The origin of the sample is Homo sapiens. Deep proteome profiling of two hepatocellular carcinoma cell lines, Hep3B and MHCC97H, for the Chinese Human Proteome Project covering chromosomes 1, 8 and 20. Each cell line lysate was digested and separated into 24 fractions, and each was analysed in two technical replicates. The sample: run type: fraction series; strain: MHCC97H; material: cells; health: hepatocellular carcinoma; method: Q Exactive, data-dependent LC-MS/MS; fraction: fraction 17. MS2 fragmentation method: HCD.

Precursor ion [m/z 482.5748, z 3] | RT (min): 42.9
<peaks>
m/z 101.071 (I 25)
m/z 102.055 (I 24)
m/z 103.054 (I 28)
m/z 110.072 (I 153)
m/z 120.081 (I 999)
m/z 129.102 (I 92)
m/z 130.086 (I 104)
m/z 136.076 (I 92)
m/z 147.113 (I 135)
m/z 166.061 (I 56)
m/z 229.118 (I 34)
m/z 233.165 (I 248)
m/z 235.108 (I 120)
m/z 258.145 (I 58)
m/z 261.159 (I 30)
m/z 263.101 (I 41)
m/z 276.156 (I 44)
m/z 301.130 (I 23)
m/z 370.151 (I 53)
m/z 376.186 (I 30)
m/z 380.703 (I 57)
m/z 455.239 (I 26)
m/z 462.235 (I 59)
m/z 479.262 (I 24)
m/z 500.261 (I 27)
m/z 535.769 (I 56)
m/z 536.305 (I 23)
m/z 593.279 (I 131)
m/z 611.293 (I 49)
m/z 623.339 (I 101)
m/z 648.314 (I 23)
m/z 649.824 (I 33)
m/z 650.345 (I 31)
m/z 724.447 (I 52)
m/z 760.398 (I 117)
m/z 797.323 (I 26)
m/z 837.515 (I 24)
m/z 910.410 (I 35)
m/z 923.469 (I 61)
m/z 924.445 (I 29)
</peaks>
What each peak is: {"y1": 147.113, "y2": 276.156, "y4": 536.305, "y5": 623.339, "y6": 760.398, "y6++": 380.703, "y7": 923.469, "y7++": 462.235, "y8++": 535.769, "y9++": 593.279, "y10++": 649.824, "b2": 261.159, "b3": 376.186, "b7": 910.410, "y1-H2O": 129.102, "y1-NH3": 130.086, "y2-H2O": 258.145, "a2": 233.165, "int LD": 229.118, "int SF": 235.108, "int DF": 263.101, "int YH": 301.130, "E immonium": 102.055, "H immonium": 110.072, "F immonium": 120.081, "Y immonium": 136.076}
Interpretation: FLDFYHSFLEK (confidence 99%)
Formula: C72H96N14O18 | Theoretical neutral mass: 1444.7027 Da | Error: -0.1 ppm | Share of listed intensity explained: 86% | Bonds covered: 9 of 10 | Organism: Homo sapiens | Measured neutral mass: 1444.703 Da | Order not fixed by the main ion series: F8-L9